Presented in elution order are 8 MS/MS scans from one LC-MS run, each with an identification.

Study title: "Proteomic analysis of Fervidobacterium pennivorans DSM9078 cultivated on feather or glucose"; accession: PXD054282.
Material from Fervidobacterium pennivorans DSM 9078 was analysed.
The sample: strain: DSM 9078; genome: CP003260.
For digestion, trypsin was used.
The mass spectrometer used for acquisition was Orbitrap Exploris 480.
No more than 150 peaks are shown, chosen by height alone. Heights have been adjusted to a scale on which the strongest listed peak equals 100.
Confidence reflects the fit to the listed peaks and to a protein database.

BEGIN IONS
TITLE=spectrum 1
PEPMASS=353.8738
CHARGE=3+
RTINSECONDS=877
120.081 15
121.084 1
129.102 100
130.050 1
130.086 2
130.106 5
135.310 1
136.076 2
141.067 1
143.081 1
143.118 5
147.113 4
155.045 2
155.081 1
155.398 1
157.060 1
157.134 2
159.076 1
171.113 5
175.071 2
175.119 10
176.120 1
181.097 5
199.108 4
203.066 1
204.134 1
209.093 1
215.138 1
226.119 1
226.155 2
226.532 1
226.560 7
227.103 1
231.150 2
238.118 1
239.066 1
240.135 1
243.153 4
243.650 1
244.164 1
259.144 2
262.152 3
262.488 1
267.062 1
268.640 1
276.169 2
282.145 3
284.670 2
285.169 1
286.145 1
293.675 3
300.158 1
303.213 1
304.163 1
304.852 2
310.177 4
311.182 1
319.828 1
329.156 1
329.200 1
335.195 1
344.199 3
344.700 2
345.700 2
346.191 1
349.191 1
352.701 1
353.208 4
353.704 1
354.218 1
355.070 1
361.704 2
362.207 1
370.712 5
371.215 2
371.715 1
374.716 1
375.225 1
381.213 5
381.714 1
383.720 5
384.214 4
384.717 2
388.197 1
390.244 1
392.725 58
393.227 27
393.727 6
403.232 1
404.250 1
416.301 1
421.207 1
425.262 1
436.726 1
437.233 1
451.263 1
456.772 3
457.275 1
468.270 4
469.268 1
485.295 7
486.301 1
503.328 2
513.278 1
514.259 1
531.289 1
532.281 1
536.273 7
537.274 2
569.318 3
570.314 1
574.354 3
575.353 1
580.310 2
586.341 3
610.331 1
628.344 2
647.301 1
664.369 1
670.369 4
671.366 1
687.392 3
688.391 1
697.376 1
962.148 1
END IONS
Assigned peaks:
175.119,y1 +R
485.295,y4 +PGR
243.153,y4^2+
586.341,y5 +T
293.675,y5^2+
687.392,y6 +T
344.199,y6^2+
392.725,y7^2+ +P
262.152,y7^3+
456.772,y8^2+ +K
304.852,y8^3+
276.169,b2 +FK
468.270,y4-NH3
569.318,y5-NH3
284.670,y5-H2O^2+
670.369,y6-NH3
335.195,y6-H2O^2+
383.720,y7-H2O^2+
384.214,y7-NH3^2+
259.144,b2-NH3
282.145,internal-PTT-H2O
300.158,internal-PTT
311.182,internal-PGR
610.331,internal-PTTPGR
120.081,imm. F
121.084,imm. F iso1
262.488,y7^3+ iso1
285.169,y5-H2O^2+ iso1
344.700,y6^2+ iso1
384.717,y7-NH3^2+ iso1
393.227,y7^2+ iso1
393.727,y7^2+ iso2
457.275,y8^2+ iso1
486.301,y4 iso1
671.366,y6-NH3 iso1
688.391,y6 iso1
Candidates:
  FKPTTPGRR, high
PTMs: none
Monoisotopic mass: 1058.5985 Da
Share of listed intensity explained: 43%
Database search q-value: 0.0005
Protein match: Large ribosomal subunit protein uL2 (rplB, H9UD94)
Observed mass: 1058.600 Da

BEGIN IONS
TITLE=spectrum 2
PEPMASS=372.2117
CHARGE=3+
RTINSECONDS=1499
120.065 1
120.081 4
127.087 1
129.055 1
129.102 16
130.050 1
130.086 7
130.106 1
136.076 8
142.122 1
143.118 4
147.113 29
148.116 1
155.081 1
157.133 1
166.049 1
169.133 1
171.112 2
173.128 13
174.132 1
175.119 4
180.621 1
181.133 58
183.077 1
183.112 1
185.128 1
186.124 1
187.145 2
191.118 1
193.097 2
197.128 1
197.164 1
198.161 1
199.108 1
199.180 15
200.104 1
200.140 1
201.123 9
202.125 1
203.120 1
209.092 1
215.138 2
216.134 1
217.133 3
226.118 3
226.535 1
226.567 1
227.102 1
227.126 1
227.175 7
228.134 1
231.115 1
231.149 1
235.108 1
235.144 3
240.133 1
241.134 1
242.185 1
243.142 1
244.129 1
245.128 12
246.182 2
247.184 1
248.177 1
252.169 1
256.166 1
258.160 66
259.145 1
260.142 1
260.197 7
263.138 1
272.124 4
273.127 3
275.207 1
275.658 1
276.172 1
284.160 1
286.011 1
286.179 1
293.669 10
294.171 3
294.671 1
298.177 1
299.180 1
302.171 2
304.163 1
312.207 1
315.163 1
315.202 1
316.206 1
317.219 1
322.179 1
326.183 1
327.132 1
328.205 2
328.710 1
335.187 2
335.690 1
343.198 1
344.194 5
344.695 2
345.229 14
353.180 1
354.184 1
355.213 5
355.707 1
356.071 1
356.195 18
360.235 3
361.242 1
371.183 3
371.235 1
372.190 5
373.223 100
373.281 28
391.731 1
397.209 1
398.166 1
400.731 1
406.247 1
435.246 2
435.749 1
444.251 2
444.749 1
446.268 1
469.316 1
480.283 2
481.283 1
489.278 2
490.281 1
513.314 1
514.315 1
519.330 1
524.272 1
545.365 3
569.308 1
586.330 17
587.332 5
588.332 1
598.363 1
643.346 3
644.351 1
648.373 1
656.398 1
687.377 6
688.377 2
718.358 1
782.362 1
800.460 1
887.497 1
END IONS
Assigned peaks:
175.119,y1 +R
360.235,y3 +GK
180.621,y3^2+
489.278,y4 +E
586.330,y5 +P
293.669,y5^2+
687.377,y6 +T
344.194,y6^2+
800.460,y7 +L
400.731,y7^2+
887.497,y8 +S
444.251,y8^2+
228.134,b3 +GGI
315.163,b4 +S
569.308,y5-NH3
335.187,y6-H2O^2+
391.731,y7-H2O^2+
435.246,y8-H2O^2+
200.140,a3
294.171,y5^2+ iso1
294.671,y5^2+ iso2
335.690,y6-H2O^2+ iso1
344.695,y6^2+ iso1
361.242,y3 iso1
435.749,y8-H2O^2+ iso1
444.749,y8^2+ iso1
490.281,y4 iso1
587.332,y5 iso1
588.332,y5 iso2
688.377,y6 iso1
Candidates:
  GGISLTPEGKR, fairly high
PTMs: none
Monoisotopic mass: 1113.6142 Da
Share of listed intensity explained: 13%
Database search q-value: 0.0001
Protein match: Manganese transport regulator (Ferpe_0372, H9UAG9)
Observed mass: 1113.613 Da
Probably co-isolated: NKIIEIMKK, 3+, precursor 372.90. Ions: y1 147.113, y2 275.207, y3 406.247, b4 469.316, y4 519.330, y5 648.373

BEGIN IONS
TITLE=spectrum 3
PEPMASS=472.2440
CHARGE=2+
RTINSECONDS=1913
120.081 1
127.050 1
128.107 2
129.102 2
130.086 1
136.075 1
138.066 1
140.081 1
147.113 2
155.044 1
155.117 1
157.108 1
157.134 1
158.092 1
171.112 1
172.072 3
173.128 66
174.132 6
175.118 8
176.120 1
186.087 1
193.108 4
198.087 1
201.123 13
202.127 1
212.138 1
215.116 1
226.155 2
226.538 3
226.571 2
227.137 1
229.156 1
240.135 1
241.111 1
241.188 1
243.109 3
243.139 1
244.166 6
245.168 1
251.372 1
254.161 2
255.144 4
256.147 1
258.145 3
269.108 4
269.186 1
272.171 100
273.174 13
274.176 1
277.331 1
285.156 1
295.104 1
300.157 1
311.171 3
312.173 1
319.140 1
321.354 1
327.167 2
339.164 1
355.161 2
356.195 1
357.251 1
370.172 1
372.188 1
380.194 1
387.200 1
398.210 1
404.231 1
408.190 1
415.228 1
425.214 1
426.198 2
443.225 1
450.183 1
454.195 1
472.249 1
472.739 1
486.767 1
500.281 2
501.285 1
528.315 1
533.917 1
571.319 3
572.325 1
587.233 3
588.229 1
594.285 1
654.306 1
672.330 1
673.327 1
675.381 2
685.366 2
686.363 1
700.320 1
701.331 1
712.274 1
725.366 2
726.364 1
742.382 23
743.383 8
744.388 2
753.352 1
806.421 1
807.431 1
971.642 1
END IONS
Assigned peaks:
147.113,y1 +K
244.166,y2 +P
357.251,y3 +L
528.315,y5 +GN
675.381,y6 +F
806.421,y7 +M
269.108,b2 +HM
587.233,b5 +FGN
700.320,b6 +L
129.102,y1-H2O
130.086,y1-NH3
226.155,y2-H2O
227.137,y2-NH3
241.111,a2
672.330,a6
120.081,imm. F
245.168,y2 iso1
673.327,a6 iso1
807.431,y7 iso1
Candidates:
  HMFGNLPK, fairly high
PTMs: none
Monoisotopic mass: 942.4746 Da
Share of listed intensity explained: 8%
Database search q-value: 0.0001
Protein match: Iron only hydrogenase large subunit (Ferpe_0857, H9UBS8)
Observed mass: 942.473 Da
Probably co-isolated: SLGNAIDPR, 2+, precursor 471.75. Ions: y1 175.118, b2 201.123, b3 258.145, y2 272.171, b4 372.188, y3 387.200, b5 443.225, y4 500.281, y5 571.319, y6 685.366, y7 742.382

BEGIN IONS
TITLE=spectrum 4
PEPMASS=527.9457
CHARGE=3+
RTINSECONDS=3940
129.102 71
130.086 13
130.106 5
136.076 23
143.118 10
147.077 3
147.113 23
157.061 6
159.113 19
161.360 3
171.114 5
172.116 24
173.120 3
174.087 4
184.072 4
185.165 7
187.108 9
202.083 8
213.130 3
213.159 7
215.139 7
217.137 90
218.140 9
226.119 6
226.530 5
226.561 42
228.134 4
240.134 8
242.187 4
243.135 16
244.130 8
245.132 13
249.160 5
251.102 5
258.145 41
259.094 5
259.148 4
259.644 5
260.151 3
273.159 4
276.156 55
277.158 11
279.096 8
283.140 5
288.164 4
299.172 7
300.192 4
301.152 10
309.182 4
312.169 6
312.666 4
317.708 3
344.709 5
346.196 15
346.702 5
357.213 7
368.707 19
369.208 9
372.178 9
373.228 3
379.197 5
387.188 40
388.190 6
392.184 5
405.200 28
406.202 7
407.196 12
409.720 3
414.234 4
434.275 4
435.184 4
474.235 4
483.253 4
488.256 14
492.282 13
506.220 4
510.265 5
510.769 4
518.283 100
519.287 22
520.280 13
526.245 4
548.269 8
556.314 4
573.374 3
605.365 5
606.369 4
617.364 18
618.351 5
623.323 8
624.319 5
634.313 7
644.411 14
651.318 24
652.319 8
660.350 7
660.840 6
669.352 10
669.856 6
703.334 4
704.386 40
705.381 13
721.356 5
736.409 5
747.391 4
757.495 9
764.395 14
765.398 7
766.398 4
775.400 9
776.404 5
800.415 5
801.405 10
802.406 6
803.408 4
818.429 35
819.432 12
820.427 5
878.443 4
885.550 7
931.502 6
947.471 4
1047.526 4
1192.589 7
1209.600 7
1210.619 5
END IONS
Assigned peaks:
147.113,y1 +K
276.156,y2 +E
405.200,y3 +E
518.283,y4 +I
259.644,y4^2+
309.182,y5^2+ +V
704.386,y6 +S
818.429,y7 +N
409.720,y7^2+
931.502,y8 +L
1209.600,y10 +DY
669.352,y11^2+ +K
245.132,b2 +MI
373.228,b3 +K
488.256,b4 +D
651.318,b5 +Y
764.395,b6 +L
878.443,b7 +N
129.102,y1-H2O
130.086,y1-NH3
258.145,y2-H2O
387.188,y3-H2O
800.415,y7-H2O
801.405,y7-NH3
1192.589,y10-NH3
660.350,y11-H2O^2+
660.840,y11-NH3^2+
947.471,b8-H2O
474.235,b8-H2O^2+
1047.526,b9-NH3
217.137,a2
623.323,a5
736.409,a6
159.113,internal-SV-CO
174.087,internal-NS-CO
184.072,internal-NS-H2O
185.165,internal-VI-CO
187.108,internal-SV
202.083,internal-NS
213.159,internal-VI
215.139,internal-IE-CO
228.134,internal-LN
242.187,internal-IK
243.135,internal-IE
244.130,internal-KD
249.160,internal-YL-CO
251.102,internal-DY-CO
259.094,internal-EE
277.158,internal-YL
279.096,internal-DY
283.140,internal-NSV-H2O
300.192,internal-SVI
301.152,internal-NSV
357.213,internal-IKD
372.178,internal-IEE
392.184,internal-DYL
407.196,internal-KDY
414.234,internal-LNSV
520.280,internal-IKDY
136.076,imm. Y
130.106,y1-H2O iso1
218.140,a2 iso1
259.148,y2-H2O iso1
388.190,y3-H2O iso1
406.202,y3 iso1
519.287,y4 iso1
652.319,b5 iso1
669.856,y11^2+ iso1
765.398,b6 iso1
766.398,b6 iso2
802.406,y7-NH3 iso1
803.408,y7-NH3 iso2
819.432,y7 iso1
Candidates:
  MIKDYLNSVIEEK, high
PTMs: none
Monoisotopic mass: 1580.8120 Da
Share of listed intensity explained: 73%
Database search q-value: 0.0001
Protein match: Uncharacterized protein (Ferpe_0645, H9UB81)
Observed mass: 1580.815 Da

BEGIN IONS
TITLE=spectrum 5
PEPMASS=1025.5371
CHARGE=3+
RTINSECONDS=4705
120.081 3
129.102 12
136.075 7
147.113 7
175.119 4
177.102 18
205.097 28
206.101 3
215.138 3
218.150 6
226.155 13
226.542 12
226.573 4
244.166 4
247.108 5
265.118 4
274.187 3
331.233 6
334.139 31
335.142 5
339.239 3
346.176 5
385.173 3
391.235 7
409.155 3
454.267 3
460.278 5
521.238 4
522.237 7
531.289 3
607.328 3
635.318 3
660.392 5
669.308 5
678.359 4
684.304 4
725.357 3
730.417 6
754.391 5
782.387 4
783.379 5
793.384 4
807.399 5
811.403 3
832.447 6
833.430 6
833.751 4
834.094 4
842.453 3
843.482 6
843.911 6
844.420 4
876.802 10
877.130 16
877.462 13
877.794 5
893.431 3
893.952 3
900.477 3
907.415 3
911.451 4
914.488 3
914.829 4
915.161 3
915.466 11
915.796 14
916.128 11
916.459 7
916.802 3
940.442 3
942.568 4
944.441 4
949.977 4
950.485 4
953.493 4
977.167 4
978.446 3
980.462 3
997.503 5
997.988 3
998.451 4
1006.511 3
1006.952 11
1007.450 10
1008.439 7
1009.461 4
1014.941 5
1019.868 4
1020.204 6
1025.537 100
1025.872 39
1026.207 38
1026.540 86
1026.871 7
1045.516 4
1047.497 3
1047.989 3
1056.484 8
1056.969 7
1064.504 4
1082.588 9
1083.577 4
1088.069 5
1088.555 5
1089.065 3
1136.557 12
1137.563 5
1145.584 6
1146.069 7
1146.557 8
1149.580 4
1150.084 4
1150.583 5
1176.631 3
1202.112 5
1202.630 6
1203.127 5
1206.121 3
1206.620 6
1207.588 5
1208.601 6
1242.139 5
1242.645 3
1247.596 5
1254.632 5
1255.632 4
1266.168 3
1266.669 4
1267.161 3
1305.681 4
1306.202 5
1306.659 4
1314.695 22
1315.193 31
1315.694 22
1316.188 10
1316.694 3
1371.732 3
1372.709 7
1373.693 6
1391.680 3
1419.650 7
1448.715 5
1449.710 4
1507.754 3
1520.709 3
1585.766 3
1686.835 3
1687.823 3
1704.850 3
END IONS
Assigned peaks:
147.113,y1 +K
218.150,y2 +A
331.233,y3 +L
460.278,y4 +E
660.392,y6 +TV
832.447,y8 +GD
1082.588,y10 +HL
1254.632,y12 +GD
1391.680,y13 +H
1448.715,y14 +G
1585.766,y15 +H
793.384,y15^2+
1686.835,y16 +T
843.911,y16^2+
893.431,y17^2+ +V
949.977,y18^2+ +L
1088.069,y20^2+ +YI
1145.584,y21^2+ +D
1202.112,y22^2+ +L
1266.168,y23^2+ +K
1314.695,y24^2+ +P
914.488,y25^3+ +L
205.097,b2 +GF
334.139,b3 +E
900.477,b8
1176.631,b10 +YI
842.453,b15^2+
1372.709,b25^2+
129.102,y1-H2O
1373.693,y13-H2O
1136.557,y21-H2O^2+
1305.681,y24-H2O^2+
1306.202,y24-NH3^2+
1045.516,b9-H2O
1371.732,b12-NH3
177.102,a2
1019.868,parent-NH3^3+
1025.537,parent^3+
226.155,internal-PK
339.239,internal-LPK
454.267,internal-PKLD
730.417,internal-PKLDYI
120.081,imm. F
136.075,imm. Y
206.101,b2 iso1
335.142,b3 iso1
844.420,y16^2+ iso1
914.829,y25^3+ iso1
915.161,y25^3+ iso2
950.485,y18^2+ iso1
1020.204,parent-NH3^3+ iso1
1025.872,parent^3+ iso1
1026.207,parent^3+ iso2
1026.540,parent^3+ iso3
1255.632,y12 iso1
1266.669,y23^2+ iso1
1267.161,y23^2+ iso2
1315.193,y24^2+ iso1
1315.694,y24^2+ iso2
1316.188,y24^2+ iso3
1449.710,y14 iso1
Candidates:
  GFELPKLDYILVTHGHGDHLGDTVELAK, high
PTMs: none
Monoisotopic mass: 3073.5873 Da
Share of listed intensity explained: 59%
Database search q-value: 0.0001
Protein match: UPF0173 metal-dependent hydrolase Ferpe_0911 (Ferpe_0911, H9UBX9)
Observed mass: 3073.589 Da

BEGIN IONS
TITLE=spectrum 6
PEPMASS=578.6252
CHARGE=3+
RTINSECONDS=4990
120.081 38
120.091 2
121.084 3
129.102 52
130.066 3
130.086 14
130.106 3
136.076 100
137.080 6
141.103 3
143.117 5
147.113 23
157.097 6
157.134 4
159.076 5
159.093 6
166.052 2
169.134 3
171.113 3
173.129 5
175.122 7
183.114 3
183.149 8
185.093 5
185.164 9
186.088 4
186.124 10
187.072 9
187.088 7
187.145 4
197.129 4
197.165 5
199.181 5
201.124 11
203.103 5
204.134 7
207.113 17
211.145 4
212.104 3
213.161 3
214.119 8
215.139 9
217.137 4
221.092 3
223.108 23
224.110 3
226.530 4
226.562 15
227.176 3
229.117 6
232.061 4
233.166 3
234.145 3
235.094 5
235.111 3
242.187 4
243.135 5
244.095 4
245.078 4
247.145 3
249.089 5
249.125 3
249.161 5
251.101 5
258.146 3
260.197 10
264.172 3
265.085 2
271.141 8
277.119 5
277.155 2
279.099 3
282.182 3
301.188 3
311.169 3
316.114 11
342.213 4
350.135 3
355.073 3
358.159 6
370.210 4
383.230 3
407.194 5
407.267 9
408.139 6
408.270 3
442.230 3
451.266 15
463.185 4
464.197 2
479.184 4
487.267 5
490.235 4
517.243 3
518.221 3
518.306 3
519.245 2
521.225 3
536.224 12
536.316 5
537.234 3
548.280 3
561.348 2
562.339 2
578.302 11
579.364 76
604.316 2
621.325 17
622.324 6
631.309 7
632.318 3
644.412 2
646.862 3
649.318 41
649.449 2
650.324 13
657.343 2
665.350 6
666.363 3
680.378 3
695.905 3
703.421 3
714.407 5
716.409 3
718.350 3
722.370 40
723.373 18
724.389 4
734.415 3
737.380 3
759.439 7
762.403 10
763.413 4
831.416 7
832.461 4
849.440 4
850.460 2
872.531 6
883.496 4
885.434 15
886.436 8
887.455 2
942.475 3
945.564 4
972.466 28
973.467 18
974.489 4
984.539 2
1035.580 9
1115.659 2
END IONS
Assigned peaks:
147.113,y1 +K
260.197,y2 +L
407.267,y3 +F
204.134,y3^2+
665.350,y5 +EE
722.370,y6 +G
885.434,y7 +Y
972.466,y8 +S
407.194,b3 +KYD
649.318,b5 +EI
762.403,b6 +I
849.440,b7 +S
129.102,y1-H2O
130.086,y1-NH3
242.187,y2-H2O
518.221,b4-H2O
631.309,b5-H2O
831.416,b7-H2O
264.172,a2
621.325,a5
159.076,internal-GE-CO
173.129,internal-IS-CO
183.114,internal-IS-H2O
187.072,internal-GE
199.181,internal-II-CO
201.124,internal-IS
215.139,internal-EI-CO
221.092,internal-YG
223.108,internal-SY-CO
227.176,internal-II
243.135,internal-EI
245.078,internal-DE
249.125,internal-EF-CO
251.101,internal-SY
277.119,internal-EF
279.099,internal-YD
316.114,internal-GEE
350.135,internal-YGE
358.159,internal-DEI
408.139,internal-YDE
463.185,internal-GEEF
519.245,internal-EEFL
521.225,internal-YDEI
120.081,imm. F
136.076,imm. Y
121.084,imm. F iso1
130.106,y1-H2O iso1
137.080,imm. Y iso1
224.110,internal-SY-CO iso1
408.270,y3 iso1
622.324,a5 iso1
650.324,b5 iso1
723.373,y6 iso1
763.413,b6 iso1
886.436,y7 iso1
973.467,y8 iso1
Candidates:
  KYDEIISYGEEFLK, high
PTMs: none
Monoisotopic mass: 1732.8560 Da
Share of listed intensity explained: 57%
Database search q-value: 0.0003
Protein match: Glycosyl transferase (Ferpe_1851, H9UEF8)
Observed mass: 1732.854 Da

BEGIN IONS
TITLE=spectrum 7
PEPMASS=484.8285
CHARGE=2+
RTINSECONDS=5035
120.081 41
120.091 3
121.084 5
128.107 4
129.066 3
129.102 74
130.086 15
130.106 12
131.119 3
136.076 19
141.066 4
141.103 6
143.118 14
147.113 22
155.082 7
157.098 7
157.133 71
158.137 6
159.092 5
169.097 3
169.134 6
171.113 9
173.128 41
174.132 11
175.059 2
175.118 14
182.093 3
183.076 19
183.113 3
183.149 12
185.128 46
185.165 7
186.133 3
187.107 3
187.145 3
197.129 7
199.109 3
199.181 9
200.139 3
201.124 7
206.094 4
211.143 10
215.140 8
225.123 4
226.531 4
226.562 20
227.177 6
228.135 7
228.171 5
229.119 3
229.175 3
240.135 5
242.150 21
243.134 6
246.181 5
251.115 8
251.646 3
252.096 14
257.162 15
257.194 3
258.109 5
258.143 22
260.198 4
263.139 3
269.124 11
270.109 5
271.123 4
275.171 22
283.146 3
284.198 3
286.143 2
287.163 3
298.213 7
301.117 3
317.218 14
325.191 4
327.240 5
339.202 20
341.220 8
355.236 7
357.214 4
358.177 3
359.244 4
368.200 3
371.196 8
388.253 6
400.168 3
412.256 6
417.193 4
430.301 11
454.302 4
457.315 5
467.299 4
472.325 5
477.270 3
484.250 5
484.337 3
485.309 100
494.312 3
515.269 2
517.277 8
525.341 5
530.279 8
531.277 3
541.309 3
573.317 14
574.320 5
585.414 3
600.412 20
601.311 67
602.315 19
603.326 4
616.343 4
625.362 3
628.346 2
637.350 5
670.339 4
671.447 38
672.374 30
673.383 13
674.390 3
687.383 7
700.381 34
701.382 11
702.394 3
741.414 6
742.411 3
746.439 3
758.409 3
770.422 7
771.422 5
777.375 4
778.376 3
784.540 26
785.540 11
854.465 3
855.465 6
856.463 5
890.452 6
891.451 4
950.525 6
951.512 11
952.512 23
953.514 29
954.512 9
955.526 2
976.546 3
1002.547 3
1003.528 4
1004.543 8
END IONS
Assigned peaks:
147.113,y1 +K
260.198,y2 +L
317.218,y3 +G
430.301,y4 +I
600.412,y6 +GI
671.447,y7 +A
784.540,y8 +L
185.128,b2 +AL
298.213,b3 +L
129.102,y1-H2O
130.086,y1-NH3
157.133,a2
242.150,internal-LAG
284.198,internal-GII
341.220,internal-GIIG
355.236,internal-LLAG
130.106,y1-H2O iso1
158.137,a2 iso1
186.133,b2 iso1
785.540,y8 iso1
Candidates:
  ALLAGIIGLK, high
PTMs: none
Monoisotopic mass: 967.6430 Da
Share of listed intensity explained: 27%
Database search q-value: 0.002
Protein match: L-serine dehydratase (Ferpe_1853, H9UEG0)
Observed mass: 967.642 Da

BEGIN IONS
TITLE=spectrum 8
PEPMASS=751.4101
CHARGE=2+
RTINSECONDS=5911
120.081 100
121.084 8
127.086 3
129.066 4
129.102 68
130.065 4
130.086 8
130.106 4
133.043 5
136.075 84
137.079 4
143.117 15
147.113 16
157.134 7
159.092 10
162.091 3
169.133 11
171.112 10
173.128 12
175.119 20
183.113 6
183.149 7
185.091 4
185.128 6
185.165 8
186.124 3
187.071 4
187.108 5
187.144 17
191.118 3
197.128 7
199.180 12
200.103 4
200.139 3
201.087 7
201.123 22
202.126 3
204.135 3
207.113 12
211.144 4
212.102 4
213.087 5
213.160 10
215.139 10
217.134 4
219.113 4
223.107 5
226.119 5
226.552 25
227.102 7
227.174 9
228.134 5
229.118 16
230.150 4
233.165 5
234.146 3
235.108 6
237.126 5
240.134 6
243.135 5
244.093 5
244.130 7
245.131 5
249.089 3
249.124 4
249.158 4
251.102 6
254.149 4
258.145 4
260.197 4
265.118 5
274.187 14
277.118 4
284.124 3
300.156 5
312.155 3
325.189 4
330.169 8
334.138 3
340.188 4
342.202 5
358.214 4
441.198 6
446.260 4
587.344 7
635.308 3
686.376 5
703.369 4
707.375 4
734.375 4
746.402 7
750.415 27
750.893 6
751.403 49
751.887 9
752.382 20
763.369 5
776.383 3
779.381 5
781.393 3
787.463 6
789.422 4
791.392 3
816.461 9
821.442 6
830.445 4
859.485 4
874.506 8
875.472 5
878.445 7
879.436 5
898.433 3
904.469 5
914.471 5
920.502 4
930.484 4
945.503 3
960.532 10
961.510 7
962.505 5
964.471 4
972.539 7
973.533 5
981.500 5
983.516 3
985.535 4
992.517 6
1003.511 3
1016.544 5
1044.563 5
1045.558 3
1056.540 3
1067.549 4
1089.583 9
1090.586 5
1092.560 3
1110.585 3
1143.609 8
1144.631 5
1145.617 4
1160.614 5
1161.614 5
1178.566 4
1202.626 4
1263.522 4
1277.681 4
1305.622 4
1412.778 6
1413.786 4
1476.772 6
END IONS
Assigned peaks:
147.113,y1 +K
446.260,y4 +LGE
746.402,y7 +SNV
859.485,y8 +L
960.532,y9 +T
1089.583,y10 +E
1160.614,y11 +A
229.118,b2 +ID
342.202,b3 +I
129.102,y1-H2O
130.086,y1-NH3
258.145,y2-H2O
201.123,a2
751.403,parent^2+
130.106,y1-H2O iso1
202.126,a2 iso1
1090.586,y10 iso1
1161.614,y11 iso1
Candidates:
  IDIAETLSNVLGEK, fairly high
PTMs: none
Monoisotopic mass: 1500.8035 Da
Share of listed intensity explained: 20%
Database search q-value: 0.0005
Protein match: Adenine specific DNA methylase Mod (Ferpe_0568, H9UB09)
Observed mass: 1500.806 Da